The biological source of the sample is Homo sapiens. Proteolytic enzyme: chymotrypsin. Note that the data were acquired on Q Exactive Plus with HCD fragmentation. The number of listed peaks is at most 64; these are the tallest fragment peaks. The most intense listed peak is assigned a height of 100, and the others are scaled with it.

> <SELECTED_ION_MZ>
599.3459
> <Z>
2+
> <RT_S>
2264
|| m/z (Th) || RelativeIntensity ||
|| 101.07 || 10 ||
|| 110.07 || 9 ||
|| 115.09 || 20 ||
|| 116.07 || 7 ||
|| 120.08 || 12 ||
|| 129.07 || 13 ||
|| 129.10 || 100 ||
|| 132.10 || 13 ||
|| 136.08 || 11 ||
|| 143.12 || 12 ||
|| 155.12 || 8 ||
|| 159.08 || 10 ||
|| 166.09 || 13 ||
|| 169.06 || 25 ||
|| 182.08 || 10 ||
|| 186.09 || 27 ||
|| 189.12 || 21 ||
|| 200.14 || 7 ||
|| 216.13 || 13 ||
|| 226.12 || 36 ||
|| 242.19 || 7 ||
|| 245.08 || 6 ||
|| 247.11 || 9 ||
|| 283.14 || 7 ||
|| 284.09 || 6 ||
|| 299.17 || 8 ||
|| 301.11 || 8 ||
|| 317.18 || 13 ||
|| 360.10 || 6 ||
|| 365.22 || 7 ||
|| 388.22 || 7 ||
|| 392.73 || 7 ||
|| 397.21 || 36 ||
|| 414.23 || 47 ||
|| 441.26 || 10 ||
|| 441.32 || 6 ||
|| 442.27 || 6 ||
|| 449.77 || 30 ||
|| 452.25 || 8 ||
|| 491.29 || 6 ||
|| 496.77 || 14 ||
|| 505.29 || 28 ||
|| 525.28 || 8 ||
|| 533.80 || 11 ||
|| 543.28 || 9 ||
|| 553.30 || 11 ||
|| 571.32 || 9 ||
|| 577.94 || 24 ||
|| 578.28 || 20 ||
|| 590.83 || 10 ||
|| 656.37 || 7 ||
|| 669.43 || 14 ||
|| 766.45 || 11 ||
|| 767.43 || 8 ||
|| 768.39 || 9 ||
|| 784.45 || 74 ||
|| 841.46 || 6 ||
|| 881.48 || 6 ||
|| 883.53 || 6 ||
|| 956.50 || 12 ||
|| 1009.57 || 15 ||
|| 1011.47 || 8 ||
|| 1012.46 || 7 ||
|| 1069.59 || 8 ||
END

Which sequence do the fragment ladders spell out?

The precursor appears at m/z 599.3459 with charge 2+; its neutral mass is 1196.677 Da.

The y series is read from the C-terminus and starts from water plus a proton (19.018):
y1 132.10: +113.08 = L/I
y2 189.12: +57.02 = G
y3 317.18: +128.06 = Q
y4 414.23: +97.05 = P
y 956.50: +542.27 = a stretch of undetermined residues
y 1069.59: +113.09 = L/I
Between the last y ion and the whole peptide (MH+): 128.09 = K

b series, reading in from the N-terminus, initial value a proton (1.007):
b2 242.19: +241.18 = a gap that fits K + L/I (order open)
b4 441.32: +199.13 = a gap that fits A + K (order open)
b6 669.43: +228.11 = a gap that fits D + L/I, or E + V, or M + P (order open)
b7 784.45: +115.02 = D
b9 1009.57: +225.12 = a gap that fits P + Q (order open)
Subtract the last b ion from the whole peptide (MH+, less water): 170.10 = a gap that fits A + V, or G + L/I (order open)

From these steps alone: KL[gap 199.13][gap 228.11]DPQGL. Read L as L or I.

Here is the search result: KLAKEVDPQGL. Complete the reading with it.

Gap 199.13 -> AK (199.132)
Gap 228.11 -> EV (228.111)
Its calculated mass is 1196.676 Da, and the precursor gives 1196.677.

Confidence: 0.99
Marked peaks: y1+ (132.10) | y2+ (189.12) | y3+ (317.18) | y4+ (414.23) | y9+ (956.50) | y10+ (1069.59) | b2+ (242.19) | b4+ (441.32) | b6+ (669.43) | b7+ (784.45) | b7++ (392.73) | b8++ (441.26) | b9+ (1009.57) | b9++ (505.29) | b10++ (533.80) | y3-H2O+ (299.17) | y4-NH3+ (397.21) | b7-H2O+ (766.45) | b7-NH3+ (767.43) | b9-NH3++ (496.77) | b10-NH3++ (525.28) | prec-NH3++ (590.83) | int PQG (283.14) | int LAKE (442.27) | immonium Q (101.07)
Probable co-eluting peptide: GQDEDVTSKAF, 2+, precursor 598.78. Ions: y1+ (166.09) | b2+ (186.09) | b3+ (301.11) | y3+ (365.22) | y4+ (452.25) | y5+ (553.30) | y9+ (1011.47)